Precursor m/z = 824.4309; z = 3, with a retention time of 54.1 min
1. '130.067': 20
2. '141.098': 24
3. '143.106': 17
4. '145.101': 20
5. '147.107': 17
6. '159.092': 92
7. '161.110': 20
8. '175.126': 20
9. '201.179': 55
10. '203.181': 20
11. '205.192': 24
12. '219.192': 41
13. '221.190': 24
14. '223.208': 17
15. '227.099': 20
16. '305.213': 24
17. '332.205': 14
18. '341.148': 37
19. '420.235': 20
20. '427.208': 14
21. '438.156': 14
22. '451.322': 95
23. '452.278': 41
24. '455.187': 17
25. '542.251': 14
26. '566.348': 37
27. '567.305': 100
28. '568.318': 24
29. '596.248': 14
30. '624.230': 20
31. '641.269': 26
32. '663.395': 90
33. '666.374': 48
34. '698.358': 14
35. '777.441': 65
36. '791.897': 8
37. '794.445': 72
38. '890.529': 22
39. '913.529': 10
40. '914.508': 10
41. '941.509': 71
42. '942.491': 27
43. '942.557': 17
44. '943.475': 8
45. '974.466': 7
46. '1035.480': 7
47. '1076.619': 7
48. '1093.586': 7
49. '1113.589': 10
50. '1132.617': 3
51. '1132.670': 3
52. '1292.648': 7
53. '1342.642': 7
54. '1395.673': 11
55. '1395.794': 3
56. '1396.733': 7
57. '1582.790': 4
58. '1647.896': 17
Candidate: (itraq8)-FDVQFPENNWINPDK(itraq8) (confidence 99%)
PTMs: an iTRAQ 8-plex tag on the N-terminus and an iTRAQ 8-plex tag on K15
Elemental formula: C100[13C]14H167N27[15N]2O32
Theoretical neutral mass: 2470.2742 Da
Precursor mass error: -1.4 ppm
Cleavages seen: 11 of 14
Source protein: DnaJ homolog subfamily A member 2 (DNAJA2, O60884)
Residues: 333-347
Taxon: Homo sapiens
Residues whose order the peaks leave open: P6-N9
Peak assignments: b(2) (567.305), y(1) (451.322), imm(W) (159.092), y(3) (663.395), b(4) (794.445), b(5) (941.509), y(4) (777.441), b(3) (666.374), b(1) (452.278), int(PEN) (341.148), y(2) (566.348), int(PENNW) (641.269), cleaved tag (305.213), y(5) (890.529), int(PENN) (455.187), y(3)(2+) (332.205), b(9) (1395.673), y(6) (1076.619)

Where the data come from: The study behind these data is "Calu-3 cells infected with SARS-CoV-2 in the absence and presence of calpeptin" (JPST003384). This one is from Homo sapiens. Conditions of this sample: strain: Calu-3; material: cells. Proteolysis was carried out with trypsin. Which instrument? TripleTOF 5600.